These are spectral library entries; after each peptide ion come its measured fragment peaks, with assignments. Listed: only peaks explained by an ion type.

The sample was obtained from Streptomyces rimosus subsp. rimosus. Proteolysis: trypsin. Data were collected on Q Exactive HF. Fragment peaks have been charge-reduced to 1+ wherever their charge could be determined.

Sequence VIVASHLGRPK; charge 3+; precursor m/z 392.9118
84.082[6] (Imm-K-NH3)
86.097[100] (Imm-L/I)
110.072[15] (Imm-H)
112.088[2] (Imm-R-NH3)
129.103[7] (y1-H2O)
143.118[8] (internal VA-CO)
147.113[4] (y1)
171.113[9] (internal VA)
185.165[53] (a2)
197.104[4] (internal SH-CO)
213.160[14] (b2)
225.099[9] (internal SH)
244.166[4] (y2)
296.136[4] (internal ASH)
395.207[3] (internal VASH)
457.289[27] (y4)
570.374[26] (y5)
707.432[33] (y6)
776.452[4] (y7-H2O)
794.465[37] (y7)
847.492[4] (y8-H2O)
865.502[33] (y8)
946.561[4] (y9-H2O)
964.571[39] (y9)
1077.655[8] (y10)
Posterior probability: 99%

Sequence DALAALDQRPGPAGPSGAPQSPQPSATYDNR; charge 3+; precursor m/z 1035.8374
226.119[19] (internal PQ)
256.166[4] (internal ALA)
289.162[29] (y2)
295.139[4] (internal PQS-H2O)
300.156[25] (b3)
313.151[22] (internal PQS)
371.193[19] (b4)
442.230[14] (b5)
538.263[6] (internal PQSPQ)
555.314[4] (b6)
668.300[8] (y5)
739.342[5] (y6)
906.420[4] (y18-H2O^2)
923.423[75] (y8)
954.502[46] (b9)
1051.488[5] (y9)
1076.516[11] (y22^2)
1108.577[4] (b11)
1148.536[82] (y10)
1154.555[8] (y23^2)
1235.570[37] (y11)
1276.108[12] (y25^2)
1368.176[12] (y27^2)
1443.665[10] (y13-NH3)
1460.681[100] (y13)
1574.797[3] (b17)
1588.729[6] (y15)
1617.847[23] (a18)
1645.833[51] (b18)
1870.947[4] (b20)
1957.981[9] (b21)
1997.944[4] (y20)
2419.149[22] (y24-NH3)
2436.163[30] (y24)
2664.289[40] (y26)
2735.314[31] (y27)
2806.361[28] (y28)
Posterior probability: 99%

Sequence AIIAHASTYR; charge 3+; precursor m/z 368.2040
86.097[100] (Imm-L/I)
110.072[34] (Imm-H)
112.088[2] (Imm-R-NH3)
136.076[3] (Imm-Y)
157.134[29] (a2)
158.093[3] (y1-NH3)
175.120[12] (y1)
181.109[5] (internal AH-CO)
185.129[5] (b2)
209.104[13] (internal AH)
321.157[2] (y2-NH3)
322.189[4] (internal IAH)
526.261[14] (y4)
597.301[26] (y5)
716.353[2] (y6-H2O)
734.361[32] (y6)
805.399[3] (y7)
918.482[2] (y8)
Posterior probability: 99%